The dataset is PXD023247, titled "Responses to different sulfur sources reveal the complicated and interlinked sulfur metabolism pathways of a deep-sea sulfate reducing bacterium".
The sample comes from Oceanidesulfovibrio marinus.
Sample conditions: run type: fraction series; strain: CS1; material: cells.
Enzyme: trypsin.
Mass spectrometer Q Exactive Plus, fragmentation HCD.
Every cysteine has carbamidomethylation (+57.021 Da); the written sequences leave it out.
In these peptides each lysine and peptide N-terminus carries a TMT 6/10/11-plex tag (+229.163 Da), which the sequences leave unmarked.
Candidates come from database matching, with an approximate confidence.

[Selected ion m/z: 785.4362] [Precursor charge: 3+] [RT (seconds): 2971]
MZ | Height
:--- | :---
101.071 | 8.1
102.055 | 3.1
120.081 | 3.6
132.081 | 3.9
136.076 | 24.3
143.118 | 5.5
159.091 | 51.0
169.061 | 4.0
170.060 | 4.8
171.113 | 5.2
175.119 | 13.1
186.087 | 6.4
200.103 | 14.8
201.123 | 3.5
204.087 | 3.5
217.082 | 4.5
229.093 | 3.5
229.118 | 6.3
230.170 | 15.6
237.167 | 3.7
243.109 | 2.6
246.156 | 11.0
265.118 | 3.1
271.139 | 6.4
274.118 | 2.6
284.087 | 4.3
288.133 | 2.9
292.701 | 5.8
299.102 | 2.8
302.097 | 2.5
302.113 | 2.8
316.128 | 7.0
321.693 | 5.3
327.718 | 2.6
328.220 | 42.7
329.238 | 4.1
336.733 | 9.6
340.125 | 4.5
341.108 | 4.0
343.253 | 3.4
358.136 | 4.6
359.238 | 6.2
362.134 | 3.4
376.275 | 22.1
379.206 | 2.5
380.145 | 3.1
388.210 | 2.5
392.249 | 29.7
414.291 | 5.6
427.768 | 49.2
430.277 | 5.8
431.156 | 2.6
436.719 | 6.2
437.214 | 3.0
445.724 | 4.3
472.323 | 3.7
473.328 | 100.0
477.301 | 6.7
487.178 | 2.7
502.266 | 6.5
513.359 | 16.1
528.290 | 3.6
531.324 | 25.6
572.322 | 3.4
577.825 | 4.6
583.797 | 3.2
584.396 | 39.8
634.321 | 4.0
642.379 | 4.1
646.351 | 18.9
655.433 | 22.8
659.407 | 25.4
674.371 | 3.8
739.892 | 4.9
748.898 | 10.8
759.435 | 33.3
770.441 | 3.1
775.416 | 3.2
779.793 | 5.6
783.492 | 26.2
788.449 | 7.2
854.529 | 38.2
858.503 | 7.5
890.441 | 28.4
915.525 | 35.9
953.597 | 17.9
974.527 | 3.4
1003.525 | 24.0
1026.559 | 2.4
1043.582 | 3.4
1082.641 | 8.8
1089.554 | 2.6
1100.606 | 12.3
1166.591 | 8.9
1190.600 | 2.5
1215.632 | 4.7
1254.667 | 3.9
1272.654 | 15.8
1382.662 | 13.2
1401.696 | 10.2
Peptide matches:
1. LAVAAQAVEGDGQGVIDTALAR	99%
PTMs: only the fixed ones; Calculated monoisotopic mass: 2353.2804 Da; Error: +2.7 ppm; Backbone bonds with an ion: 21 of 21; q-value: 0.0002; Residues the ladder does not order: none
Fragment matches:
y1 +R	175.12
y2 +A	246.16
y3 +L	359.24
y4 +A	430.28
y5 +T	531.32
y6 +D	646.35
y7 +I	759.44
y8 +V	858.50
y9 +G	915.53
y10 +Q	1043.58
y11 +G	1100.61
y12 +D	1215.63
y13 +G	1272.65
y14 +E	1401.70
b1 +L	343.25
b2 +A	414.29
b3 +V	513.36
b4 +A	584.40
b5 +A	655.43
b6 +Q	783.49
b7 +A	854.53
b8 +V	953.60
b9 +E	1082.64
y10-NH3	1026.56
int. GQG	243.11
int. AAQ	271.14
int. EGD-H2O	284.09
int. EGD	302.10
int. GDGQ	358.14
imm(Q)	101.07
imm(E)	102.06
whole tag	230.17